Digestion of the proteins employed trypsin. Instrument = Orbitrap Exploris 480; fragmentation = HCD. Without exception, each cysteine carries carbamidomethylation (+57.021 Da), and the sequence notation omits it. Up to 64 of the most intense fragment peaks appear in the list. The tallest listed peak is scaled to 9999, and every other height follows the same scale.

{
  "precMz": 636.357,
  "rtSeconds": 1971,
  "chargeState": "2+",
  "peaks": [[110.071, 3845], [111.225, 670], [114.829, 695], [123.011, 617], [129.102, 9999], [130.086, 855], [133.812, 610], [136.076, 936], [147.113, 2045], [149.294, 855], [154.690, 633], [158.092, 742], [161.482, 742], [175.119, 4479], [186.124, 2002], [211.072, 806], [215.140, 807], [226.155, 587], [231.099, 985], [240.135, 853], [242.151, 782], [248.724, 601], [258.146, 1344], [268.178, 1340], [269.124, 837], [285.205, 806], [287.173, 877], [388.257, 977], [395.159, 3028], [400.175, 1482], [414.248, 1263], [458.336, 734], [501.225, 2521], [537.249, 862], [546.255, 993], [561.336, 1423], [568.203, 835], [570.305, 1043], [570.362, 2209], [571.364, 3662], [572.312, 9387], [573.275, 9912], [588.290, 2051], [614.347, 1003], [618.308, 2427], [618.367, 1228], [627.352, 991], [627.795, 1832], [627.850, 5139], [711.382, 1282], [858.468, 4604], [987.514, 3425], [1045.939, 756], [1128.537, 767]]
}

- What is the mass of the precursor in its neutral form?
  1270.699 Da, obtained as 2 × (m/z − 1.00728).

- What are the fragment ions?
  {"175.119": "y1+ +R", "561.336": "y5+", "858.468": "y8+ +PAE", "987.514": "y9+ +E", "572.312": "y10++ +R", "285.205": "b2+ +KR", "414.248": "b3+ +E", "711.382": "b6+ +PAE", "158.092": "y1-NH3+", "268.178": "b2-NH3+", "627.352": "precursor-H2O++", "627.850": "precursor-NH3++"}

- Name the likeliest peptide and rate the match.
  KREPAEITATR [high]

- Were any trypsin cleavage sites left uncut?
  2, namely after K1 and R2.

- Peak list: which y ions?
  y1, y5, y8, y9 and y10.

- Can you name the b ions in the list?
  b2, b3 and b6.

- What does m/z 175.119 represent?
  m/z 175.119 represents y1+, namely the last residue (R), charge 1+.